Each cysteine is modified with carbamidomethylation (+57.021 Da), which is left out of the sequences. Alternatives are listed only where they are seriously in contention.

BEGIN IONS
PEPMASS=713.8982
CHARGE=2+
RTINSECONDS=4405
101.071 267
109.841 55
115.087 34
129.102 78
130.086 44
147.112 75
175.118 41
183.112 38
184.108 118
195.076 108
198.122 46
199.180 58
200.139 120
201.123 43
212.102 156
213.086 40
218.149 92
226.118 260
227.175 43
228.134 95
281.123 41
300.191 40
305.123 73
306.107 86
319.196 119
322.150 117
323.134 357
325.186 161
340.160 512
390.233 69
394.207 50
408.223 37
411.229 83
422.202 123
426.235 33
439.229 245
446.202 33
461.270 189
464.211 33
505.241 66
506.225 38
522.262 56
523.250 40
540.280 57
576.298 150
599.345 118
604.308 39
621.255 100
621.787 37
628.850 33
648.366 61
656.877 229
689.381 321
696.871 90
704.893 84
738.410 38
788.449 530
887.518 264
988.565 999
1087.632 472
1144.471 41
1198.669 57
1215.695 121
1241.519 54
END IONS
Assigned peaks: y1 (147.112), y2 (218.149), y3 (319.196), y4 (390.233), y5 (461.270), y6 (576.298), y7 (689.381), y8 (788.449), y9 (887.518), y10 (988.565), y11 (1087.632), y12 (1215.695), y13^2+ (656.877), b2 (212.102), b3 (340.160), b4 (439.229), b5 (540.280), b7 (738.410), y1-H2O (129.102), y1-NH3 (130.086), y2-H2O (200.139), y2-NH3 (201.123), y12-NH3 (1198.669), y12-H2O^2+ (599.345), y13-NH3^2+ (648.366), b2-NH3 (195.076), b3-H2O (322.150), b3-NH3 (323.134), b4-NH3 (422.202), b5-H2O (522.262), b5-NH3 (523.250), a2 (184.108), parent-H2O^2+ (704.893), int PQ-CO (198.122), int PQ (226.118), int QV (228.134), int VTV (300.191), int PQV (325.186), int PQVT (426.235), imm(Q) (101.071)
Proposed peptide: NPQVTVVLDAATAK (confident)
Formula: C62H107N17O21 | Precursor error: -0.6 ppm | Matched intensity: 85% | Backbone bonds with an ion: 13 of 13 | Precursor neutral mass: 1425.782 Da | Order taken from the database: none

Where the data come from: In terms of species, the sample is from Marchantia polymorpha. The sample: run type: fraction series; material: thallus with rhizoids; pooled conditions: Tak-1, Tak-2, Mpfer-1, Mpmri-1; extract: strong cation exchange fractionation; fraction: SCX fraction 5. The digestion used trypsin. Recorded with HCD fragmentation (instrument: Q Exactive Plus).